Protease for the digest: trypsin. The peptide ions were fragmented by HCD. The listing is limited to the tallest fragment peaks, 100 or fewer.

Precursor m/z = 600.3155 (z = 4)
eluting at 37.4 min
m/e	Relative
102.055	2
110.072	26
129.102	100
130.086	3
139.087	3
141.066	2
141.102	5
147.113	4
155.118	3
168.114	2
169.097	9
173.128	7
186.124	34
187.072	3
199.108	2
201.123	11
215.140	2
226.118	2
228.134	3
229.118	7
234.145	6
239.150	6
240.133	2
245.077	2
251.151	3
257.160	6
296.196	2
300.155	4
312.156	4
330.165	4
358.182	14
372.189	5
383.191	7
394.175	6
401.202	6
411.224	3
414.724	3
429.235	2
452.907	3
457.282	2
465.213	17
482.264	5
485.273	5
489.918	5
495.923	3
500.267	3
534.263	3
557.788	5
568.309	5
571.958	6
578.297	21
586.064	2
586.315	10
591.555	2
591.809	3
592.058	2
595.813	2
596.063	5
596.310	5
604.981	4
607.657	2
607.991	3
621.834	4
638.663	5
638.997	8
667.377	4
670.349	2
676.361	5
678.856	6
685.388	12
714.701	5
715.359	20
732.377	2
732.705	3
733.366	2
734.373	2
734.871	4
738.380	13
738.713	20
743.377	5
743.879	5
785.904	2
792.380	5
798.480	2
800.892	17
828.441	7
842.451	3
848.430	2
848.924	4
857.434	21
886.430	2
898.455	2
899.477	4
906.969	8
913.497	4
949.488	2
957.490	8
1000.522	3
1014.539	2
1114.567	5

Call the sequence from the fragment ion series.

Precursor m/z = 600.3155, charge = 4+, neutral mass = 2397.233 Da.

From a start of water plus a proton (19.018), the y ions read from the C-terminal end:
y1 147.113: +128.095 = K
y2 234.145: +87.032 = S
y3 394.175: +160.030 = C(+57.02)
y4 465.213: +71.038 = A
y5 578.297: +113.084 = L/I
y6 715.359: +137.062 = H
y7 828.441: +113.082 = L/I
y8 899.477: +71.036 = A
y9 1000.522: +101.045 = T
y10 1114.567: +114.045 = N
Step from the last y ion to MH+: 1283.67 = an unread stretch

b ions: N-terminus first, starting mass one proton (1.007):
b2 186.124: +185.117 = maybe G + K; order not shown
b3 257.160: +71.036 = A
b4 372.189: +115.029 = D
b5 485.273: +113.084 = L/I
b6 586.315: +101.042 = T
b7 685.388: +99.073 = V
b9 913.497: +228.109 = maybe D + L/I, or E + V, or M + P; order not shown

b 913.497 plus y 1114.567 differs from the neutral mass plus two protons by 371.18 = an unread stretch

From these steps alone: [185.117]ADLTV[228.109][371.18]NTALHLAC[Carbamidomethyl]SK. L stands for leucine or isoleucine, which have the same mass.

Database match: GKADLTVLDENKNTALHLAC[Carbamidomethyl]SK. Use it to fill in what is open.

The gap of 185.117 is GK, calculated 185.116.
The gap of 228.109 is LD, calculated 228.111.
The gap of 371.18 is ENK, calculated 371.180.
Calculated mass 2397.232 Da; observed 2397.233 Da.

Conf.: very strong, 99%
Peaks accounted for: 129.102 = y1-H2O | 186.124 = b2 | 110.072 = Imm-H | 857.434 = y15++ | 578.297 = y5 | 738.713 = y20+++ isotope | 715.359 = y6 | 465.213 = y4 | 800.892 = y14++ | 358.182 = y6++ | 738.380 = y20+++ | 685.388 = b7 | 201.123 = TV internal | 586.315 = b6 | 169.097 = b2-NH3 | 906.969 = y16++ | 638.997 = y17+++ isotope | 957.490 = y17++ | 173.128 = TV-CO internal | 828.441 = y7 | 229.118 = DL internal | 394.175 = y3 | 239.150 = b3-H2O | 571.958 = y15+++ | 257.160 = b3 | 234.145 = y2 | 401.202 = ADLT internal | 678.856 = y12++ | 638.663 = y17+++ | 372.189 = b4 | 568.309 = b6-H2O | 714.701 = y19+++ | 596.310 = prec-NH3++++ isotope | 596.063 = prec-NH3++++ | 743.879 = y13++ isotope | 792.380 = y14-NH3++ | 676.361 = y18+++ | 485.273 = b5 | 557.788 = y10++ | 743.377 = y13++ | 1114.567 = y10 | 300.155 = ADL internal | 147.113 = y1 | 312.156 = DLT-H2O internal | 734.871 = y13-NH3++ | 848.924 = y15-NH3++ | 621.834 = y11++ | 899.477 = y8 | 913.497 = b9 | 604.981 = y16+++ | 330.165 = DLT internal | 667.377 = b7-H2O | 187.072 = AD internal | 1000.522 = y9 | 251.151 = LH internal | 607.991 = b17+++ isotope | 414.724 = y7++ | 842.451 = b16++ | 534.263 = y14+++ | 130.086 = y1-NH3 | 452.907 = y12+++ | 495.923 = y13+++ | 734.373 = y13-H2O++ | 785.904 = b15++ | 586.064 = y21++++ | 607.657 = b17+++ | 102.055 = Imm-E | 245.077 = DE internal | 215.140 = LT internal | 595.813 = prec-H2O++++ | 670.349 = y12-NH3++ | 898.455 = y16-NH3++ | 429.235 = DLTV internal | 168.114 = b2-H2O | 848.430 = y15-H2O++ | 240.133 = b3-NH3